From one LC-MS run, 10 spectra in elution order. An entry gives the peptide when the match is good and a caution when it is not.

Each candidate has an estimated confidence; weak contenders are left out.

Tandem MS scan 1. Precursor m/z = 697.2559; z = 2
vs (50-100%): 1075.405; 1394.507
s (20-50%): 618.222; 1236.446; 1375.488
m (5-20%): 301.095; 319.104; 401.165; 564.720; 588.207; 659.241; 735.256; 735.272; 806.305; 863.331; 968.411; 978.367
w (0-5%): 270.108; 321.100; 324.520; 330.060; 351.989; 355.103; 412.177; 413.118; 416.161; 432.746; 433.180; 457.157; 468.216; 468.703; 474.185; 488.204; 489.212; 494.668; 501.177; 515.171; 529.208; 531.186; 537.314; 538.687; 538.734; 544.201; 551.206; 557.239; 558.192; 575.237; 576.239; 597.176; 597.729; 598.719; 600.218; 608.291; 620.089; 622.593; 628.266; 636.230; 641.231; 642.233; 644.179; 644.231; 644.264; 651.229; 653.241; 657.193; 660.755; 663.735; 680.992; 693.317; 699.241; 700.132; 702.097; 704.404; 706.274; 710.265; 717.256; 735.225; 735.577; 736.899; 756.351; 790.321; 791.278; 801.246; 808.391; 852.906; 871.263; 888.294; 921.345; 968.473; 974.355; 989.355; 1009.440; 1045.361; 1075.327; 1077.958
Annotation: y11 = 1075.405; y12²⁺ = 618.222; b3-H2O = 301.095; y7 = 735.272; y9 = 863.331; b7 = 659.241; b3 = 319.104; y8 = 806.305; b6 = 588.207; y10 = 978.367; b4 = 416.161; y11-H2O²⁺ = 529.208; int(PDG) = 270.108; int(PDGAC[+57.0215]) = 501.177; b9-H2O = 888.294; y7-H2O = 717.256; y6 = 575.237; y5 = 488.204; b7-H2O = 641.231; b5 = 531.186; y6-H2O = 557.239
Sequences that fit: {"ASC[+57.0215]PDGAC[+57.0215]SSSASH": 0.99}
Matched intensity: 41%
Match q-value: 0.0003

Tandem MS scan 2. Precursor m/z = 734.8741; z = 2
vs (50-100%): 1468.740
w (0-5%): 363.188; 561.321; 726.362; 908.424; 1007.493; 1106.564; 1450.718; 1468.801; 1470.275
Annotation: precursor = 1468.740; b8 = 908.424; y3 = 363.188; precursor-NH3²⁺ = 726.362; b10 = 1106.564; b9 = 1007.493; y5 = 561.321
Sequences that fit: {"RFPGYATDVVTDK": 0.90}
Matched intensity: 96%
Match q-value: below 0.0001

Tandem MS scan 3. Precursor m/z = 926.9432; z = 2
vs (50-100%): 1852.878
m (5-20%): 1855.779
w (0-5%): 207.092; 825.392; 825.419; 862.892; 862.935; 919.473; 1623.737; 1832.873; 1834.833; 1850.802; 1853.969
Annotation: precursor = 1852.878; y14 = 1623.737; y15²⁺ = 862.892; y7 = 825.419
Sequences that fit: {"KTHNEGVFDAYTSDIR": 0.60}

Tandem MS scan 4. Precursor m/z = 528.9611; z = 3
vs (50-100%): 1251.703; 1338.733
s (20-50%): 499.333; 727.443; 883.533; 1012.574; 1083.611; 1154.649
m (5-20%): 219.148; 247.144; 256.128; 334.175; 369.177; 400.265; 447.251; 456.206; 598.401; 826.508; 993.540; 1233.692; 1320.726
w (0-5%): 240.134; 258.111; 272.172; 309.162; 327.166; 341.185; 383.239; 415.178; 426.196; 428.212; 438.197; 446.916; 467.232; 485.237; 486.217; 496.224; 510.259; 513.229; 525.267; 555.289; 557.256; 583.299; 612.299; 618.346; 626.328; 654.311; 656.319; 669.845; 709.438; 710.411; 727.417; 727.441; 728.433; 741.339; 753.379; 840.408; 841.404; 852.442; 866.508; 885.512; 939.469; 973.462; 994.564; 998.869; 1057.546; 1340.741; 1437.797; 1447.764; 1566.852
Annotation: y12 = 1251.703; y13 = 1338.733; y6 = 727.443; y8 = 883.533; y11 = 1154.649; y9 = 1012.574; y4 = 499.333; y10 = 1083.611; y5 = 598.401; y3 = 400.265; y13-H2O = 1320.726; b2 = 247.144; a2 = 219.148; y13³⁺ iso1 = 447.251; int(PAAE) = 369.177; b3 = 334.175; int(SPA) = 256.128; y7 = 826.508; y12-H2O = 1233.692; y13³⁺ = 446.916; y2 = 272.172; int(SPAA) = 327.166; int(PAAEG) = 426.196; y14 = 1437.797; int(PAA) = 240.134; int(PAAEGV) = 525.267; y6-NH3 = 710.411; int(EGVE) = 415.178; y6-H2O = 709.438; y9-H2O = 994.564; y3-NH3 = 383.239; b6-H2O = 555.289; y8-NH3 = 866.508
Sequences that fit: {"FVSPAAEGVEVVKPR": 0.99}
Matched intensity: 85%
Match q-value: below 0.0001

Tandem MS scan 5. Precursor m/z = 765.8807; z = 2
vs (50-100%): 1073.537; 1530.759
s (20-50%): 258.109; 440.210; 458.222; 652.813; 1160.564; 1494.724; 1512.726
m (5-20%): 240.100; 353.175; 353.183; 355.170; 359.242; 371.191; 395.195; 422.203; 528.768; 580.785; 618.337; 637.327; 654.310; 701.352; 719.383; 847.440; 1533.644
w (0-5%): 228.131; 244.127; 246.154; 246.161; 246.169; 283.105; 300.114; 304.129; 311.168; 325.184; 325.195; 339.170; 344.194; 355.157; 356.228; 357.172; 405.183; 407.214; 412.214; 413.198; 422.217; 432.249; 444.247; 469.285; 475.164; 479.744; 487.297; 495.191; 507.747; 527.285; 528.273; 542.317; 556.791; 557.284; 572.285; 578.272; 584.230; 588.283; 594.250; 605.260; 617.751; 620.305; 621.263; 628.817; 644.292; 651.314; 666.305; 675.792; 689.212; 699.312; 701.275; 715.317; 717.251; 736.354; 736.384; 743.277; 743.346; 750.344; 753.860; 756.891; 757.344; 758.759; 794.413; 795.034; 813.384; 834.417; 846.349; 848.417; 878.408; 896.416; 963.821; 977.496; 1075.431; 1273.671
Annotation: y9 = 1073.537; precursor = 1530.759; y10 = 1160.564; b4 = 458.222; b2 = 258.109; b4-H2O = 440.210; y10²⁺ = 580.785; b3 = 371.191; y7 = 847.440; y11²⁺ = 637.327; y6 = 719.383; b3-H2O = 353.183; y3 = 359.242; y5 = 618.337; y12²⁺ = 701.352; b2-H2O = 240.100; y11 = 1273.671; y2 = 246.154; y4 = 487.297; y11-NH3²⁺ = 628.817; y9-H2O²⁺ = 528.273; int(PEQ) = 355.157; y4-H2O = 469.285; b6-H2O = 666.305; y8-H2O²⁺ = 479.744
Sequences that fit: {"EQLSPEQTMQLAR": 0.99}
Matched intensity: 62%
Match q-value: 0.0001

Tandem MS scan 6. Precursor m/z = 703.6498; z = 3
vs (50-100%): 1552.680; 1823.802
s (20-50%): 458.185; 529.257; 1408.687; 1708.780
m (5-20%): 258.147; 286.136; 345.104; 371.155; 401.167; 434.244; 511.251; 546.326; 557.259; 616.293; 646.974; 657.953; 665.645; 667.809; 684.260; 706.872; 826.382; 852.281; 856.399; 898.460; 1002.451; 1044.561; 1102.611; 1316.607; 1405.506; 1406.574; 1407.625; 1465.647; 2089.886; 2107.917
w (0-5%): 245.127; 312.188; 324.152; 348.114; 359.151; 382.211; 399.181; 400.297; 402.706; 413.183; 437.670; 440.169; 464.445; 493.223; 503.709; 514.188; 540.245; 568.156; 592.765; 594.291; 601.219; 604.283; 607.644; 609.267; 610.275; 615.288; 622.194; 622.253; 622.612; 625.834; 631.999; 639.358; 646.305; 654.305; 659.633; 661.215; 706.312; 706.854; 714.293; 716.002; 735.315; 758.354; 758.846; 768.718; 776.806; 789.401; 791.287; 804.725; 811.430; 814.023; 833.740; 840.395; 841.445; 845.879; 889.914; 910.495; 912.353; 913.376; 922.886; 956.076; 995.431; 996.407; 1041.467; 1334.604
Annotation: y14 = 1552.680; y17 = 1823.802; y16 = 1708.780; a6 = 529.257; b5 = 458.185; y13 = 1465.647; y12²⁺ = 667.809; b3 = 286.136; b6 = 557.259; b4 = 401.167; y12-H2O = 1316.607; y9 = 898.460; y15²⁺ = 826.382; y5 = 546.326; a3 = 258.147; y12 = 1334.604; y16-H2O²⁺ = 845.879; b18-NH3²⁺ = 922.886; y11-H2O²⁺ = 594.291; y10-NH3 = 1041.467; y8 = 841.445
Sequences that fit: {"DGLDGVSMEFC[+57.0215]GGTHIANTK": 0.90}
Matched intensity: 47%
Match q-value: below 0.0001

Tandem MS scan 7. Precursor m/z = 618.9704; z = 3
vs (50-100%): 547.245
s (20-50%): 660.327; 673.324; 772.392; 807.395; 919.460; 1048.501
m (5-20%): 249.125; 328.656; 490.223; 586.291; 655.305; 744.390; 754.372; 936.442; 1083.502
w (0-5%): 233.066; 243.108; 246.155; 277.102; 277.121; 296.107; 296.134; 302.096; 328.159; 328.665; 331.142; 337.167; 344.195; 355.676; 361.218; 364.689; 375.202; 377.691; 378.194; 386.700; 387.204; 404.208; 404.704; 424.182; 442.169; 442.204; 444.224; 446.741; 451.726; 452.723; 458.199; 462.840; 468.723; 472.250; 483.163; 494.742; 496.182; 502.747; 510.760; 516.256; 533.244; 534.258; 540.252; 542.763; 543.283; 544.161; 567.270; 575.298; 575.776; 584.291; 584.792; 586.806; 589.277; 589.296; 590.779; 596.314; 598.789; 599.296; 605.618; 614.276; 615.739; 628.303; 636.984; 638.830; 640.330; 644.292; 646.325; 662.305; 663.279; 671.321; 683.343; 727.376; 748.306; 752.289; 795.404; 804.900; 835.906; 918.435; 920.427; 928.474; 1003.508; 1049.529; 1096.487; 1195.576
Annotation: y5 = 547.245; b8 = 772.392; b10 = 1048.501; y6 = 660.327; y7 = 807.395; b7 = 673.324; b9 = 919.460; y9 = 1083.502; y4 = 490.223; y8 = 936.442; b7-NH3²⁺ = 328.656; b6 = 586.291; b7-H2O = 655.305; b8-H2O = 754.372; b5 = 472.250; y7²⁺ = 404.208; b11 = 1195.576; b7-H2O²⁺ = 328.159; int(FEF) = 424.182; b9-NH3²⁺ = 451.726; b4 = 344.195; b7²⁺ = 337.167; y8²⁺ = 468.723; y3 = 375.202; y2 = 246.155; y8-H2O = 918.435; int(QN) = 243.108; int(GDE) = 302.096; b8²⁺ = 386.700; b12-NH3²⁺ = 646.325; b11-H2O²⁺ = 589.277; b8-H2O²⁺ = 377.691; y9-H2O²⁺ = 533.244; b13²⁺ = 683.343
Sequences that fit: {"KGGTQNSVFEFIGDEAR": 0.99}
Matched intensity: 76%
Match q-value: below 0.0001

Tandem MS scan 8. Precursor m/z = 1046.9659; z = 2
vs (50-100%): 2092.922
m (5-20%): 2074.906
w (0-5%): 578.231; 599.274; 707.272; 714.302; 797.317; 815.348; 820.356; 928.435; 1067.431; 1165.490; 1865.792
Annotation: precursor = 2092.922; y5 = 707.272; y4 = 578.231; y16 = 1865.792; b9 = 928.435; b7 = 714.302; y9 = 1165.490; y6 = 820.356; b8 = 815.348; b6 = 599.274
Sequences that fit: {"LNGDAQDTIVDMLENC[+57.0215]ER": 0.90}
Matched intensity: 93%
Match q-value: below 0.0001

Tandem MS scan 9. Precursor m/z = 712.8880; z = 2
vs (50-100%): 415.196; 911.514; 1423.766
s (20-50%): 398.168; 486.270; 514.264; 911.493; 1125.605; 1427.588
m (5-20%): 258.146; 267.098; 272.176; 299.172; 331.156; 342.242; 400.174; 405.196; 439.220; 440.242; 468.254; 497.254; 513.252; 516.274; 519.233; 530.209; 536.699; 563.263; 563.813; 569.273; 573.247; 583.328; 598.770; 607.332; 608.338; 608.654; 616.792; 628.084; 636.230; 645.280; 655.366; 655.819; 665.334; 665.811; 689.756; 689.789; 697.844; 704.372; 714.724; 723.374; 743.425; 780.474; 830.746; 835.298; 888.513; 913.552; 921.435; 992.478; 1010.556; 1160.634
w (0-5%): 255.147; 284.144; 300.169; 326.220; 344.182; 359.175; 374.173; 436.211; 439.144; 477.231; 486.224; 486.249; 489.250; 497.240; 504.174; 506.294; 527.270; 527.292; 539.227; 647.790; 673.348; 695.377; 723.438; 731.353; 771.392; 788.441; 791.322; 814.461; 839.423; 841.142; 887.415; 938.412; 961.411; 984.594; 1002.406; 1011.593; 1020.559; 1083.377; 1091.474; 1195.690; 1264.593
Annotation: b3 = 415.196; y8 = 911.514; b4 = 514.264; a4 = 486.270; y10 = 1125.605; y6 = 743.425; precursor-NH3²⁺ = 704.372; a2 = 272.176; b2 = 300.169; int(VMQ) = 359.175; y7 = 814.461
Sequences that fit: {"WLDVPAPLVMQR": 0.90}
Matched intensity: 36%
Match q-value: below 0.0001

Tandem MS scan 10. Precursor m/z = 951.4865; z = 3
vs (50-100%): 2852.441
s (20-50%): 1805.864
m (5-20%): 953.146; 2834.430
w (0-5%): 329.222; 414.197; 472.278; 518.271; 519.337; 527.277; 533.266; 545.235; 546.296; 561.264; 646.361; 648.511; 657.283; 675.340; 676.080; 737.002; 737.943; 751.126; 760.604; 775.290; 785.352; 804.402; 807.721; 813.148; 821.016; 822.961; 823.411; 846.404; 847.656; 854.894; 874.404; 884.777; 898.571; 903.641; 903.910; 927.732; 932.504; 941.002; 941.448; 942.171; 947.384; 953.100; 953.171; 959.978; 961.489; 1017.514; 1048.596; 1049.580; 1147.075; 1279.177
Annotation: precursor = 2852.441; y17 = 1805.864; b5 = 561.264; y18²⁺ = 959.978; a5 = 533.266; b4 = 414.197; y8 = 846.404
Sequences that fit: {"QGDIFIFLIPPPDKEPAQPPSEGTMK": 0.60}

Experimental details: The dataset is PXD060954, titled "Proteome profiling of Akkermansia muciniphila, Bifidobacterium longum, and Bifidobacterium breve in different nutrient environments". The sample was prepared from Akkermansia muciniphila ATCC BAA-835. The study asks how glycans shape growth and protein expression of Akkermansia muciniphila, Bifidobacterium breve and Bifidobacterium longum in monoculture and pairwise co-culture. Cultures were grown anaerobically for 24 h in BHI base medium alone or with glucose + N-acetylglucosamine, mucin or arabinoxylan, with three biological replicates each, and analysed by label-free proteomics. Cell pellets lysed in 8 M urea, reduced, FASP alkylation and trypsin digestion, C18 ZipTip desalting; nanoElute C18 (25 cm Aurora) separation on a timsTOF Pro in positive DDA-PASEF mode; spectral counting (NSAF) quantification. Recorded for this sample: strain: ATCC BAA-835; treatment: monoculture; medium: BHI base medium; material: cell pellet; time: 24 h. Proteins were subjected to digestion with trypsin. MS used: timsTOF Pro.